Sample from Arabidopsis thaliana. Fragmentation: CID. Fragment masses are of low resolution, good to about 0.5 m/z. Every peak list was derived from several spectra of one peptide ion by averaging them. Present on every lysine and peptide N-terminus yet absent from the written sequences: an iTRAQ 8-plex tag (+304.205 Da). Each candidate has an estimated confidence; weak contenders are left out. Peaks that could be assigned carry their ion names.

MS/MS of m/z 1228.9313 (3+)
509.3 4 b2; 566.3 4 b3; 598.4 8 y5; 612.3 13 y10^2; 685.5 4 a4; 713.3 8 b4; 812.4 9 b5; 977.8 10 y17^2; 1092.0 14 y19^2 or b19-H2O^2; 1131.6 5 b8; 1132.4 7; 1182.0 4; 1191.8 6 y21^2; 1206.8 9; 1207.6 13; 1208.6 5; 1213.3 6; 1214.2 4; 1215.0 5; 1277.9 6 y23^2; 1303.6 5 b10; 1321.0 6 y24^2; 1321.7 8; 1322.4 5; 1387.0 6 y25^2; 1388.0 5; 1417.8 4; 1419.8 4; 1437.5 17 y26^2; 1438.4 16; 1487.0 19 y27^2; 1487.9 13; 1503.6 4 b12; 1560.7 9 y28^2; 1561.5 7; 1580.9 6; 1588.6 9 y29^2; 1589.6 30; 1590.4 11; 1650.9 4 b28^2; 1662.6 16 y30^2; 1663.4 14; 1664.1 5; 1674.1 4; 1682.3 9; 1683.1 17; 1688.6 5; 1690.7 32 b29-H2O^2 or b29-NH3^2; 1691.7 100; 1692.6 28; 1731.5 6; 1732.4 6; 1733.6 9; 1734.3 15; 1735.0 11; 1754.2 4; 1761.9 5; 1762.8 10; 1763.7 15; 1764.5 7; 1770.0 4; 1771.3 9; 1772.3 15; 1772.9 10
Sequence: GFGFVTMSTAAEVEAAAQQFNGYEFEGRPLR 0.90
Modifications: only the fixed ones
Calculated monoisotopic mass: 3683.7985 Da
Backbone bonds with an ion: 14 of 30